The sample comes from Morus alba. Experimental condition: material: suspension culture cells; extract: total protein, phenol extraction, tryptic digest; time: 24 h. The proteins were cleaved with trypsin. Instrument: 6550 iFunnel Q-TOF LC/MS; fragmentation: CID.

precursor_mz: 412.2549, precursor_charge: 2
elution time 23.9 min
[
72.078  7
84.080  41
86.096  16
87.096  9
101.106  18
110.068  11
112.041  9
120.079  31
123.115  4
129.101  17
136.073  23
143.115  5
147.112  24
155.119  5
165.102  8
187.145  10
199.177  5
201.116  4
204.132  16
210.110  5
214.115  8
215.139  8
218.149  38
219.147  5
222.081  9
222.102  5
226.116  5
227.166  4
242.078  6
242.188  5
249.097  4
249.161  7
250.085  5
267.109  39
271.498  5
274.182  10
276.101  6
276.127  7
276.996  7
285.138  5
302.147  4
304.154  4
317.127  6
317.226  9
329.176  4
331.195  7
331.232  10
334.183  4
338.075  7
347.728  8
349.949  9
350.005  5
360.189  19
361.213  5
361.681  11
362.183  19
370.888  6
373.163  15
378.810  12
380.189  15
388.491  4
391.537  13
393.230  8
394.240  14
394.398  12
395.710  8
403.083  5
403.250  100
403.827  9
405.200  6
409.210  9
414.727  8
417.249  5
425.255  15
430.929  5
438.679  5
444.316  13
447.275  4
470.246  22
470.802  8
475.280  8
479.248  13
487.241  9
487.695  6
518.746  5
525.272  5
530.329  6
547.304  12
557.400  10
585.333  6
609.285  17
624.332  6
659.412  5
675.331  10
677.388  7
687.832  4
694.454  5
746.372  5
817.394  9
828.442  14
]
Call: EHILLAK [firm]
Calculated mass: 822.4963 Da; Precursor error: -1.3 ppm; Matched intensity: 37%; Backbone bonds with an ion: 6 of 6; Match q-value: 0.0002; Residues whose order the peaks leave open: none
Peak identities: 403.250 = precursor-H2O^2, 84.080 = K-NH3 immonium, 267.109 = b2, 218.149 = y2, 147.112 = y1, 362.183 = b3-H2O, 101.106 = K immonium, 129.101 = y1-H2O, 86.096 = L/I immonium, 380.189 = b3, 444.316 = y4, 110.068 = H immonium, 557.400 = y5, 331.232 = y3, 347.728 = y6^2, 677.388 = b6, 694.454 = y6, 249.097 = b2-H2O